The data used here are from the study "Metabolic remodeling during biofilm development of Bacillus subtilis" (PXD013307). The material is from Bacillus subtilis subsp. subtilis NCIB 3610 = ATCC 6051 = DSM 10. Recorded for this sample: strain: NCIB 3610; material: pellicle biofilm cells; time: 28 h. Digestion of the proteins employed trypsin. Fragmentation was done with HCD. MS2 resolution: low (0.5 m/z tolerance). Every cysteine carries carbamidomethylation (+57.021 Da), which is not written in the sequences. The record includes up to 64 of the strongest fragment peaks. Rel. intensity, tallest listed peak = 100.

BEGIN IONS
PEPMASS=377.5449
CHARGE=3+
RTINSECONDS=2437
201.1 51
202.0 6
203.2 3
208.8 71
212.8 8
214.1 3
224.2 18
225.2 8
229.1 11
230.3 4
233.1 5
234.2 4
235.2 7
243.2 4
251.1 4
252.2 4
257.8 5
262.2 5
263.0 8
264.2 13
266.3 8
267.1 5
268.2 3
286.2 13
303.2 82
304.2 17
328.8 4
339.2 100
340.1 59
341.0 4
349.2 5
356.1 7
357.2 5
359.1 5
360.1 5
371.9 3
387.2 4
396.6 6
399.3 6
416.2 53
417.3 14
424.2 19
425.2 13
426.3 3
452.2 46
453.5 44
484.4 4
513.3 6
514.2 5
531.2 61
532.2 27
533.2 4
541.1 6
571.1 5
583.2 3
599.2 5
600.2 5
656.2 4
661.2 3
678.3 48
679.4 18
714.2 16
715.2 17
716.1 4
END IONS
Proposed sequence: [Gln->pyro-Glu]-QIDIFDIKR [0.99]
Mods: cyclisation to pyroglutamate on the N-terminus
Elemental formula: C52H83N13O15
Error: -0.3 ppm
Share of listed intensity explained: 40%
Backbone bonds with an ion: 4 of 8
Protein match: Immunity protein YqcF (yqcF, P45941)
Protein positions: 180-188
Precursor neutral mass: 1129.613 Da
Stretches of unproven order: Q1-I4, K8-R9
Annotated peaks: 303.2 y2, 208.8 y3²⁺, 531.2 y4, 416.2 y3, 678.3 y5, 532.2 y4 M+1, 679.4 y5 M+1, 715.2 b6, 417.3 y3 M+1, 286.2 y2-NH3, 716.1 b6 M+1